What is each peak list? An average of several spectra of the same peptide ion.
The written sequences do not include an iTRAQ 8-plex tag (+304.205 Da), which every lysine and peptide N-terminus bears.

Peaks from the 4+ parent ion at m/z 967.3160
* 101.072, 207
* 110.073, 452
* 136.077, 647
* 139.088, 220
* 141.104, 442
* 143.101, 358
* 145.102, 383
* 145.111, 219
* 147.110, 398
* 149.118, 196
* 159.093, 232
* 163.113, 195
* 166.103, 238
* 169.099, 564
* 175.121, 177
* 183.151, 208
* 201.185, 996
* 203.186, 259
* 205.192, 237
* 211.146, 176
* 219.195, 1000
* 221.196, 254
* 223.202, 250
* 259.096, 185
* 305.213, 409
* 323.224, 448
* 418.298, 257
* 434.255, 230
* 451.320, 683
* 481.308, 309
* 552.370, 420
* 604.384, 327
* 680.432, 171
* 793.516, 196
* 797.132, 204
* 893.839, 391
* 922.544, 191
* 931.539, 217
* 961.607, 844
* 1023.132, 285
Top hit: ELKLDYELKPMDFSGIIPALQTK (prob. 0.90)
Mods: only the fixed ones; Molecular formula: C150[13C]28H293N39[15N]4O48S; Theoretical neutral mass: 3865.2350 Da; Intensity explained: 38%; Bond coverage: 10 of 22; From protein: Glutamine-binding periplasmic protein (glnH, P0AEQ3); Organism: Escherichia coli
Peak annotations:
101.072,imm(Q)
136.077,imm(Y)
305.213,tag ion
434.255,b1
451.320,y1
481.308,y6^2
552.370,y2
604.384,b5^2
680.432,y3
793.516,y4
893.839,b15^3
931.539,b16^3
961.607,y6
1023.132,b9^2

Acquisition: The sample comes from Escherichia coli. Note that fragmentation was by HCD.